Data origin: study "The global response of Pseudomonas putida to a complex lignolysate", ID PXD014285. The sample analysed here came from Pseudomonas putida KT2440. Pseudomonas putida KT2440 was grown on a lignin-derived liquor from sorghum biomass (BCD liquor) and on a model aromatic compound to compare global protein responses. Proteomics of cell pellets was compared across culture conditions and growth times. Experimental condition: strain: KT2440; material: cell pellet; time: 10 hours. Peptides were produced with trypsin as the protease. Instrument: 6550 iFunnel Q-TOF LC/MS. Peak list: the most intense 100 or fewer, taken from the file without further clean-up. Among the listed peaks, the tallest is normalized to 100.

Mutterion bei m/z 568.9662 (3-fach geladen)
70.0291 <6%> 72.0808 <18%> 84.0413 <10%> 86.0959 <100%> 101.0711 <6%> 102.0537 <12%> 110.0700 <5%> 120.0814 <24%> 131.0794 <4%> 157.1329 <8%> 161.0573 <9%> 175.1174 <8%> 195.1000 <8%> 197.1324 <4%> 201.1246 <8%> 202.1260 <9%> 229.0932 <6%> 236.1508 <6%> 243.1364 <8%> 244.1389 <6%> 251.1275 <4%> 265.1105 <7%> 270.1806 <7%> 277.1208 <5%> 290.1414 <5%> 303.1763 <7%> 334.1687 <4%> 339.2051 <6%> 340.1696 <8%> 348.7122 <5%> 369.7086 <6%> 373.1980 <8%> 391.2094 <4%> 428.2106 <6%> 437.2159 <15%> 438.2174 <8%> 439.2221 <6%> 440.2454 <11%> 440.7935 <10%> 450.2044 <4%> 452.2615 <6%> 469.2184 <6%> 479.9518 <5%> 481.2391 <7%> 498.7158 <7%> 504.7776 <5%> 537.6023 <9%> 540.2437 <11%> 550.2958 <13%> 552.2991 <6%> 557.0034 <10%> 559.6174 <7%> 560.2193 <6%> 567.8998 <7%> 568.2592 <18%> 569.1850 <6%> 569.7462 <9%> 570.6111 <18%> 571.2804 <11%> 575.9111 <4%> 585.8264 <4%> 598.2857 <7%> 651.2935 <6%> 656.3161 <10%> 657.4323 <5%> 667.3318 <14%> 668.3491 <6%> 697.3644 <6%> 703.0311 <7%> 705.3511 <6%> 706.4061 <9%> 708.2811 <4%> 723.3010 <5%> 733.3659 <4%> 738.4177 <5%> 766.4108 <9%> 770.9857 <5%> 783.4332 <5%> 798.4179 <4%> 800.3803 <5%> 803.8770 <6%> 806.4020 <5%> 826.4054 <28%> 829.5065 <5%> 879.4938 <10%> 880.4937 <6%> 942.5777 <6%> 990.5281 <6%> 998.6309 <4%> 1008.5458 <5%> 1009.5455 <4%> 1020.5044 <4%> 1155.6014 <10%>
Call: APGLAEQVLEFIFDR
Certainty: confident
Modifications: none | Theoretical neutral mass: 1703.8883 Da | Share of listed intensity explained: 40% | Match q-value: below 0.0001 | Measured neutral mass: 1703.877 Da
Assignments: 72.0808 (imm V) | 86.0959 (imm L/I) | 101.0711 (imm Q) | 102.0537 (imm E) | 120.0814 (imm F) | 175.1174 (y(1)) | 290.1414 (y(2)) | 339.2051 (b(4)) | 428.2106 (internal AEQV) | 437.2159 (y(3)) | 438.2174 (y(3) isotope) | 550.2958 (y(4)) | 667.3318 (b(7)) | 697.3644 (y(5)) | 766.4108 (b(8)) | 826.4054 (y(6)) | 879.4938 (b(9)) | 880.4937 (b(9) isotope) | 990.5281 (b(10)-H2O) | 1008.5458 (b(10)) | 1009.5455 (b(10) isotope) | 1155.6014 (b(11))